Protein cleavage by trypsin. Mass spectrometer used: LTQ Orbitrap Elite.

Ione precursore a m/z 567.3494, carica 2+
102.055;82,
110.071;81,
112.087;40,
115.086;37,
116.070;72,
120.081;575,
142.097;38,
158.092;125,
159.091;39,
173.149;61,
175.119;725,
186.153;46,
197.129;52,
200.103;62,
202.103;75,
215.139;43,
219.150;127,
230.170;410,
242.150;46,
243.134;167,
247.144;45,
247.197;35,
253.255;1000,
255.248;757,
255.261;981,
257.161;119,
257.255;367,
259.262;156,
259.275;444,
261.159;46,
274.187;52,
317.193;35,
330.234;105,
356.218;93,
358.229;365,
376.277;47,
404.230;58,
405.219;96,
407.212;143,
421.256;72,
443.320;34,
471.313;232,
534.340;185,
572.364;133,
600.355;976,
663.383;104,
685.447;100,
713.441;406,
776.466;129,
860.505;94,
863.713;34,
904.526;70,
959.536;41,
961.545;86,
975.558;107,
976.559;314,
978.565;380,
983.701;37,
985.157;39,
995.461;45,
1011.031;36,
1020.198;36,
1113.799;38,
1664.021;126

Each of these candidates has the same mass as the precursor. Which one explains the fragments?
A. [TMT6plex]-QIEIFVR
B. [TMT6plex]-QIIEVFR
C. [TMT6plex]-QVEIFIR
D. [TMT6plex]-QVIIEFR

Answer A: [TMT6plex]-QIEIFVR. Matched b and y ions per candidate: 11 for A, 7 for B, 3 for C and 3 for D.

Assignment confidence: very high
Ions assigned: 102.055: E immonium, 112.087: R-NH3 immonium, 120.081: F immonium, 158.092: y1-NH3, 175.119: y1, 230.170: whole tag, 257.161: y2-NH3, 274.187: y2, 330.234: a1, 356.218: internal IEI, 358.229: b1, 404.230: y3-NH3, 421.256: y3, 443.320: a2, 471.313: b2, 534.340: y4, 572.364: a3, 600.355: b3, 663.383: y5, 685.447: a4, 713.441: b4, 776.466: y6, 860.505: b5